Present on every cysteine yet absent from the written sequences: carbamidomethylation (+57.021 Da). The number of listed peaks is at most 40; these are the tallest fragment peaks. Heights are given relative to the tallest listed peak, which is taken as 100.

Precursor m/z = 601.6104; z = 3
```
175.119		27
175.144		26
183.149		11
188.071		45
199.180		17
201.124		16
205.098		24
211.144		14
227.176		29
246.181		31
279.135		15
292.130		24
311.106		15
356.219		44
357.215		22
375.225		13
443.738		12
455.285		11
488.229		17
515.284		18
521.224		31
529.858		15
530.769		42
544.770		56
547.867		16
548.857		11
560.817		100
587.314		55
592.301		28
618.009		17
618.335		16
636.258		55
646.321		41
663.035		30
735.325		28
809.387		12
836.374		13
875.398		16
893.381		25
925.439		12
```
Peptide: KGTDIMYTGTVDCWR
Probability correct: 99%
Molecular formula: C77H119N21O25S2
Monoisotopic mass: 1801.8127 Da
Share of listed intensity explained: 25%
Bonds covered: 9 of 14
Interpreted peaks: 636.26: y4; 646.32: b6; 521.22: y3; 735.33: y5; 175.12: y1; 893.38: y7; 515.28: b5; 875.40: y7-H2O; 836.37: y6; 809.39: b7

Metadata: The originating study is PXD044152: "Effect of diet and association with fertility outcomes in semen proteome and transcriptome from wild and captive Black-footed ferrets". Sample from Mustela nigripes. The sample: material: semen (pooled by diet group); method: C18 nanoLC 60 min, Orbitrap Exploris 480, data-dependent acquisition. Enzyme used for proteolysis: trypsin.